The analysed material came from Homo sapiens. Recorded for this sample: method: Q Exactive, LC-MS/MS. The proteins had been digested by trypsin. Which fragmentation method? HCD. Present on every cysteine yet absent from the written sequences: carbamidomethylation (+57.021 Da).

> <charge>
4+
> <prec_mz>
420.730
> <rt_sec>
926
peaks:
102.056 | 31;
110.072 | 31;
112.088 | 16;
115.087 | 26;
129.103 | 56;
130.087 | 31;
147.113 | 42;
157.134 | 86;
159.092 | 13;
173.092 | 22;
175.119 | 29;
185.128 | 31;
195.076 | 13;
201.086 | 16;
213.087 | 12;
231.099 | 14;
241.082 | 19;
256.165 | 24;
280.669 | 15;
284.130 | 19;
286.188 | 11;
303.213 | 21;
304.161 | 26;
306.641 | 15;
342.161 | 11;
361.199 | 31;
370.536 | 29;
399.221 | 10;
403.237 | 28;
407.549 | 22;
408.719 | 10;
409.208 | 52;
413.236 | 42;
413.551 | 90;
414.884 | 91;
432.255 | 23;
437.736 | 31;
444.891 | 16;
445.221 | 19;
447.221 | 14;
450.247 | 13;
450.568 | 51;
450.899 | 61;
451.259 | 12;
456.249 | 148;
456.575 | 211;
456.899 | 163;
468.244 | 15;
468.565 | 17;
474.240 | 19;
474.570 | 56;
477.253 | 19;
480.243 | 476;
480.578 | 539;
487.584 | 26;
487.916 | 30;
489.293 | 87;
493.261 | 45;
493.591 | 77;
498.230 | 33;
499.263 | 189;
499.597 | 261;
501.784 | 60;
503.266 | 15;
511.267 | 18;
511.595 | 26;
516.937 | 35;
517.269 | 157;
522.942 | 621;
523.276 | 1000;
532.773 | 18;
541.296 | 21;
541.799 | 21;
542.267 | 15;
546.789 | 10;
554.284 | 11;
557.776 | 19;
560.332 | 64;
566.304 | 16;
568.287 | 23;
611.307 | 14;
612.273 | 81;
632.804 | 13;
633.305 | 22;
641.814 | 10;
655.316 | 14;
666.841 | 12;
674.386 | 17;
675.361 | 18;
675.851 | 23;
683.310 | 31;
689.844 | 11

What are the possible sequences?
LAEERHNRLEERK, probability 99%

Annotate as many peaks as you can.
{"147.113": "y1", "303.213": "y2", "432.255": "y3", "674.386": "y5", "541.296": "y8^2", "361.199": "y8^3", "413.236": "y9^3", "456.249": "y10^3", "499.263": "y11^3", "522.942": "y12^3", "185.128": "b2", "129.103": "y1-18", "130.087": "y1-17", "286.188": "y2-17", "675.361": "y10-17^2", "157.134": "a2", "102.056": "E immonium", "110.072": "H immonium", "112.088": "R-17 immonium", "499.597": "y11^3 isotope", "523.276": "y12^3 isotope", "541.799": "y8^2 isotope"}

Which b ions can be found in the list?
b2.